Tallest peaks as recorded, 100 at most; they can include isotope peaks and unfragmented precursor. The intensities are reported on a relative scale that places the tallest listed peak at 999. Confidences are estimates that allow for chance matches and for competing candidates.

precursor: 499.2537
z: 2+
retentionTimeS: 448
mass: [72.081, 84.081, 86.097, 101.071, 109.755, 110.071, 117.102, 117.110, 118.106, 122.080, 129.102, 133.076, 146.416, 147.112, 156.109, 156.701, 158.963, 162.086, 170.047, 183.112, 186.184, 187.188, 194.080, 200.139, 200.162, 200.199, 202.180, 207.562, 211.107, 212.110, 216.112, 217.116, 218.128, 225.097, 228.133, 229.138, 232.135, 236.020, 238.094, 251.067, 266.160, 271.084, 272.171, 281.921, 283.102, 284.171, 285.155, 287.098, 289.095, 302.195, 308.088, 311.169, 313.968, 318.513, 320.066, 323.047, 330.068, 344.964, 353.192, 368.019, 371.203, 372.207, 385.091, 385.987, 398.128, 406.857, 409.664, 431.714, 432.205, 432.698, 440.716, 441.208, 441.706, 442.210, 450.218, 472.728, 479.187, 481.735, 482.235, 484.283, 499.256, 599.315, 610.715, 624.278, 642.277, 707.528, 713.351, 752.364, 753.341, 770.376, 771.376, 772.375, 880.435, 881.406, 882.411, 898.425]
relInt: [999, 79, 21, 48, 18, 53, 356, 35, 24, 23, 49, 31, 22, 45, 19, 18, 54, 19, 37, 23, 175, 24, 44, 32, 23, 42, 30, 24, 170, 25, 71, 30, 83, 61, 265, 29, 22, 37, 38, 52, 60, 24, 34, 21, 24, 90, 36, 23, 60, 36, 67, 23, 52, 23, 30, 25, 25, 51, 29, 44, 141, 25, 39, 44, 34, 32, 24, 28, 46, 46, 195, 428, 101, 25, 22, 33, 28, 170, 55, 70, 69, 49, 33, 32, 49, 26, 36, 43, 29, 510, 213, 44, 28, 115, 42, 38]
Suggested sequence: VQGNDISHK (confidence 0.90)
Theoretical neutral mass: 996.4989 Da; Precursor error: -6.0 ppm; Share of listed intensity explained: 62%; Backbone bonds with an ion: 8 of 8; Order taken from the database: none
Annotated peaks:
Imm-V 72.081
y7 770.376
y8-NH3(2+) 441.208
b2 228.133
y7 iso1 771.376
y8-H2O(2+) 440.716
b2-NH3 211.107
y3 371.203
y8-NH3 881.406
y8-NH3(2+) iso1 441.706
y2 284.171
Imm-K-NH3 84.081
y4 484.283
p(2+) 499.256
SH internal 225.097
y2-H2O 266.160
Imm-H 110.071
y5 599.315
y1-H2O 129.102
Imm-Q 101.071
y1 147.112
y7 iso2 772.375
y7-H2O 752.364
y8-NH3 iso1 882.411
y8 898.425
b3 285.155
y6 713.351
a2 200.139
y3-H2O 353.192
y7-NH3 753.341
b2 iso1 229.138
b2-NH3 iso1 212.110
y8-NH3(2+) iso2 442.210
y3 iso1 372.207
GND internal 287.098
Imm-L/I 86.097

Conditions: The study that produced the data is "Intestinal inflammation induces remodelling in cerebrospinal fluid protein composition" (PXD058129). organism=Mus musculus. Mice with colitis induced by dextran sodium sulfate were compared with control mice to test how peripheral intestinal inflammation changes cerebrospinal fluid protein composition. Label-free proteomics was run on single-animal CSF samples. Sample conditions: material: cerebrospinal fluid; extract: ENRICH-iST bead enrichment. The peptides come from proteins digested with trypsin. What were the spectra measured on? Q Exactive.